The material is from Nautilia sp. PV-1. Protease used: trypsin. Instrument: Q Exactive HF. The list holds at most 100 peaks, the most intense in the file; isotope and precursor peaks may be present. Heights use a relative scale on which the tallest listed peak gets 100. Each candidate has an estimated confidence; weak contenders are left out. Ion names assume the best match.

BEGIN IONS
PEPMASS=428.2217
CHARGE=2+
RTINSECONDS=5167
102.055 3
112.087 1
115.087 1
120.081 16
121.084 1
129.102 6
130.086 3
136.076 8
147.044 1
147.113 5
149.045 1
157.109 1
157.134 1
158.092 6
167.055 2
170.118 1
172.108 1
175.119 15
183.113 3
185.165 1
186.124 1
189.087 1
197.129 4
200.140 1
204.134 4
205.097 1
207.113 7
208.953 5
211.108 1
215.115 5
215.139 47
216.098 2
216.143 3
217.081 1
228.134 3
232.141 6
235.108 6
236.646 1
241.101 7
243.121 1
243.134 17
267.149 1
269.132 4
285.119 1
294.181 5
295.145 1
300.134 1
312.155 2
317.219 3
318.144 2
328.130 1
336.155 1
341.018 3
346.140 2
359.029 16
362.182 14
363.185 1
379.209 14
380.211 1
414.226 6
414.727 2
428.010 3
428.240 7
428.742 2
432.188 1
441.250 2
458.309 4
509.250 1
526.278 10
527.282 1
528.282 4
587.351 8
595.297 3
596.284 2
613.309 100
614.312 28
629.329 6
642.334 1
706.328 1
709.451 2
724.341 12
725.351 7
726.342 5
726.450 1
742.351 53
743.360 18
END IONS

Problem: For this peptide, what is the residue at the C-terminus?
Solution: Arginine (R).

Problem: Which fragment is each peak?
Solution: 175.119 y1 +R, 232.141 y2 +G, 379.209 y3 +F, 526.278 y4 +F, 613.309 y5 +S, 742.351 y6 +E, 243.134 b2 +IE, 157.109 y1-H2O, 158.092 y1-NH3, 215.115 y2-NH3, 362.182 y3-NH3, 509.250 y4-NH3, 595.297 y5-H2O, 596.284 y5-NH3, 724.341 y6-H2O, 312.155 b3-H2O, 215.139 a2, 189.087 internal-ES-CO, 205.097 internal-FG, 207.113 internal-SF-CO, 217.081 internal-ES, 235.108 internal-SF, 267.149 internal-FF-CO, 295.145 internal-FF, 102.055 E immonium, 112.087 R-NH3 immonium, 120.081 F immonium, 121.084 F immonium iso1, 216.143 a2 iso1, 363.185 y3-NH3 iso1, 380.211 y3 iso1, 527.282 y4 iso1, 614.312 y5 iso1, 725.351 y6-H2O iso1, 743.360 y6 iso1

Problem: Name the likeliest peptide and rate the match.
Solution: {"IESFFGR": "near certain"}

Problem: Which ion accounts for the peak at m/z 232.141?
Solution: Identity of m/z 232.141: y2 - the last 2 residues (GR), charge 1+.

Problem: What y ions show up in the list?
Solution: y1, y2, y3, y4, y5 and y6.

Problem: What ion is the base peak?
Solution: At m/z 613.309 the ion is y5, which denotes the last 5 residues (SFFGR), charge 1+.